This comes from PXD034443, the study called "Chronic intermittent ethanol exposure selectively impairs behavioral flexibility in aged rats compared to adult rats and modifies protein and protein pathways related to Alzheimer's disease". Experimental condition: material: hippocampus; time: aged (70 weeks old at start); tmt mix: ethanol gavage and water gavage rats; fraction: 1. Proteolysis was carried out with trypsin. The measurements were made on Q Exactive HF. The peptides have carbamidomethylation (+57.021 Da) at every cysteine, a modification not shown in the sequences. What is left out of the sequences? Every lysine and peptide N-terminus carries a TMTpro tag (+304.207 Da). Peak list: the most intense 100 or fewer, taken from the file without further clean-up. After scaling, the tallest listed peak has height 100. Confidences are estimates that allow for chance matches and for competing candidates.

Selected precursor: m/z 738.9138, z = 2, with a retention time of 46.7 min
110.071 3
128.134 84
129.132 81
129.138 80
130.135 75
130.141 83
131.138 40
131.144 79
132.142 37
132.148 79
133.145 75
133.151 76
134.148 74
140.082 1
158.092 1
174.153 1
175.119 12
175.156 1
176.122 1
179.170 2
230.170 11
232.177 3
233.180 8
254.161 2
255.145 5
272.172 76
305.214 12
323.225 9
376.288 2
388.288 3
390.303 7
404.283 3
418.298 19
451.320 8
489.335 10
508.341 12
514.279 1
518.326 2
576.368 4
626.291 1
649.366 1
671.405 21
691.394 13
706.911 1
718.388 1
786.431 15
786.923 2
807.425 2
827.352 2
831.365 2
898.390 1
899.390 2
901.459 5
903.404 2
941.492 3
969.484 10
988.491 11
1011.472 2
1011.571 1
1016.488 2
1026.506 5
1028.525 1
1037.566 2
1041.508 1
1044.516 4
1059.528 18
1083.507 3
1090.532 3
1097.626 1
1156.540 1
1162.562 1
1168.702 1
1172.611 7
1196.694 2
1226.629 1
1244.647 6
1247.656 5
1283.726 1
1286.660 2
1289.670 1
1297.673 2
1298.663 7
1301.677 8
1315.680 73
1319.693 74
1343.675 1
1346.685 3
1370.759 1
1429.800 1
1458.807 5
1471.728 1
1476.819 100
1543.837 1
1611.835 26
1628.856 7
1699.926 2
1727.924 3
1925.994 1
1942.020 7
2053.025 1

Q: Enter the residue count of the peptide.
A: It has 8 residues.

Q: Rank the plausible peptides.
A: LASDDYGK - 0.99

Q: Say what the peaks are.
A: 451.320 is y1+, 508.341 is y2+, 671.405 is y3+, 786.431 is y4+, 901.459 is y5+, 988.491 is y6+, 1059.528 is y7+, 418.298 is b1+, 489.335 is b2+, 576.368 is b3+, 691.394 is b4+, 969.484 is b6+, 1026.506 is b7+, 1041.508 is y7-H2O+, 390.303 is a1+, 941.492 is a6+, 1476.819 is p+, 305.214 is tag ion, 128.134 is reporter ion, 129.132 is reporter ion, 129.138 is reporter ion, 130.135 is reporter ion, 130.141 is reporter ion, 131.138 is reporter ion, 131.144 is reporter ion, 132.142 is reporter ion, 132.148 is reporter ion, 133.145 is reporter ion, 133.151 is reporter ion, 134.148 is reporter ion

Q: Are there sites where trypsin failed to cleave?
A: Zero.

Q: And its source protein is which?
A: Spectrin alpha chain, non-erythrocytic 1 (Sptan1, P16086), residues 701 to 708 (not unique: other genes encoding it, 2).